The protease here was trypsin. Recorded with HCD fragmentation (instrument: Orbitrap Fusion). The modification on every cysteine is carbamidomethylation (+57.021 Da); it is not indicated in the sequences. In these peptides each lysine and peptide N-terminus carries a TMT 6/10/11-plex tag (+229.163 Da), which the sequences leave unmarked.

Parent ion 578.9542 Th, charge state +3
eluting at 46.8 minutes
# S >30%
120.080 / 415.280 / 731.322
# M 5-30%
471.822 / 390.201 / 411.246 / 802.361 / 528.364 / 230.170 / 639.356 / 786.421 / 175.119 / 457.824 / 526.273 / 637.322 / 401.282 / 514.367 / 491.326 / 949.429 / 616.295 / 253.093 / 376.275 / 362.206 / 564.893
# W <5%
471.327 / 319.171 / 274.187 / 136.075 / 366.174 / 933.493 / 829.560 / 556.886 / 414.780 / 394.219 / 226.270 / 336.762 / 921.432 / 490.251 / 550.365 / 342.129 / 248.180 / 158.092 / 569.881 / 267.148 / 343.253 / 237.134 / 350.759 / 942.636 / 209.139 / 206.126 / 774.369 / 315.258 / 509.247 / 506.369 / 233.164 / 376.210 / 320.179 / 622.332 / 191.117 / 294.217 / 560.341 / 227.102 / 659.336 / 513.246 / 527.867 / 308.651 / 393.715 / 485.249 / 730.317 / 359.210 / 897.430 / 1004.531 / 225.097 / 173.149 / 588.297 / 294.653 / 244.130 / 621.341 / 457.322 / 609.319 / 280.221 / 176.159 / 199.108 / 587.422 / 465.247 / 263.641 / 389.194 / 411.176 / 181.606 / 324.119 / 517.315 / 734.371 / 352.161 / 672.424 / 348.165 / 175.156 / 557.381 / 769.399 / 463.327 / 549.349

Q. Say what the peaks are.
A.
  175.119 y1
  274.187 y2
  411.246 y3
  206.126 y3 2+
  526.273 y4
  263.641 y4 2+
  639.356 y5
  320.179 y5 2+
  786.421 y6
  393.715 y6 2+
  933.493 y7
  1004.531 y8
  390.201 b1
  616.295 b3
  731.322 b4
  802.361 b5
  949.429 b6
  158.092 y1-NH3
  394.219 y3-NH3
  509.247 y4-NH3
  621.341 y5-H2O
  622.332 y5-NH3
  769.399 y6-NH3
  362.206 a1
  588.297 a3
  774.369 a5
  921.432 a6
  199.108 internal-PE-CO
  209.139 internal-HV-CO
  225.097 internal-DH-CO
  227.102 internal-PE
  237.134 internal-HV
  253.093 internal-DH
  324.119 internal-PEN(+0.98)-H2O
  342.129 internal-PEN(+0.98)
  352.161 internal-DHV
  366.174 internal-LDH
  465.247 internal-LDHV
  513.246 internal-FLDH
  120.080 imm(F)
  230.170 cleaved tag

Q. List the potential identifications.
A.
* CPEN(+0.98)AFFLDHVR 99%

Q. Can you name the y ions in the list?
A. y1, y2, y3, y4, y5, y6, y7 and y8.